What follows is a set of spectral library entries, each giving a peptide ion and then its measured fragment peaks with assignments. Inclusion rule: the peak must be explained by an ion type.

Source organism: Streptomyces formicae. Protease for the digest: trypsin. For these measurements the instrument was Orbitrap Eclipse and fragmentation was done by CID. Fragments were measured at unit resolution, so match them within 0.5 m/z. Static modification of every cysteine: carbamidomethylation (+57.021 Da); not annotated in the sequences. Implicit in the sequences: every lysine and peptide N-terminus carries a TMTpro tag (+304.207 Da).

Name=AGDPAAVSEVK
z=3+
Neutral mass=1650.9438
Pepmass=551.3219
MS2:
394.21 [0.423] [b6^2+]
443.74 [0.896] [b7^2+]
451.32 [1.000] [y1]
452.33 [0.288] [y1 iso1]
487.74 [0.112] [b8^2+]
542.77 [0.311] [b9-H2O^2+]
545.63 [0.096] [prec-H2O^3+]
601.77 [0.956] [b10^2+]
679.42 [0.064] [y3]
680.43 [0.037] [y3 iso1]
716.52 [0.027] [b5]
748.36 [0.100] [y4-H2O]
766.40 [0.097] [y4]
787.43 [0.153] [b6]
886.48 [0.068] [b7]
END
How sure: confident, 98%